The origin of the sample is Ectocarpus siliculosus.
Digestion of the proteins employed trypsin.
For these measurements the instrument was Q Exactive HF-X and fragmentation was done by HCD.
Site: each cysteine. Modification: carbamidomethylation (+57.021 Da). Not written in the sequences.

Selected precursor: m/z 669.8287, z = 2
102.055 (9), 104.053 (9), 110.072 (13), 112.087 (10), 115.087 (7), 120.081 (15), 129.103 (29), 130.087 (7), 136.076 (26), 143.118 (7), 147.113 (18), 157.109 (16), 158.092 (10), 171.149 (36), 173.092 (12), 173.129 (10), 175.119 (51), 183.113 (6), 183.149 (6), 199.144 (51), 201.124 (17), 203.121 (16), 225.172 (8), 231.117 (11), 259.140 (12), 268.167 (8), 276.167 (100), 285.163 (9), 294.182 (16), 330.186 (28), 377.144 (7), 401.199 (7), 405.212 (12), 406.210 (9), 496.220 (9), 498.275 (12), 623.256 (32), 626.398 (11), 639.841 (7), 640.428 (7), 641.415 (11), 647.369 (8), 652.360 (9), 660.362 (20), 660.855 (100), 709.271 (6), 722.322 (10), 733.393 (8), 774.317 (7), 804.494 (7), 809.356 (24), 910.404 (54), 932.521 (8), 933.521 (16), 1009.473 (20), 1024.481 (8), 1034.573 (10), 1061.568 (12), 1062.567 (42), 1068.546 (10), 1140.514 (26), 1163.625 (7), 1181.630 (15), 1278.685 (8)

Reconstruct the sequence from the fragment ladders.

In neutral form, the 2+ precursor at m/z 669.8287 has a mass of 1337.643 Da.

In the y series, reading runs from the C-terminus and begins at water plus a proton (19.018):
y1 175.119: +156.101 = R
y(n) 406.210: +231.091 = an unresolved gap
y(n) 623.256: +217.046 = possibly C(+57.02) + G (order not shown)
y(n) 722.322: +99.066 = V
y(n) 809.356: +87.034 = S
y(n) 910.404: +101.048 = T
y(n) 1009.473: +99.069 = V
y(n) 1140.514: +131.041 = M
Remaining mass between the last y ion and MH+: 198.14 = possibly V + V

b-ion series, N-terminus onward, starting at 1.007 (a proton):
b2 199.144: +198.137 = possibly V + V
b3 330.186: +131.042 = M

Result: [198.137]MVTSV[217.046][231.091]R, incomplete where a mass is shown.

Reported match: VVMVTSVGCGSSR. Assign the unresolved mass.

Gap 198.137 -> VV (198.137)
Gap 217.046 -> GC(cam) (217.052)
Gap 231.091 -> GSS (231.086)
Total: 1337.643 Da calculated, 1337.643 Da from the precursor.

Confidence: 0.99
Ions assigned:
m/z 910.404: y9
m/z 175.119: y1
m/z 199.144: b2
m/z 171.149: a2
m/z 623.256: y6
m/z 330.186: b3
m/z 1140.514: y11
m/z 809.356: y8
m/z 1009.473: y10
m/z 157.109: y1-H2O
m/z 722.322: y7
m/z 158.092: y1-NH3
m/z 112.087: Imm-R-NH3
m/z 104.053: Imm-M
m/z 406.210: y4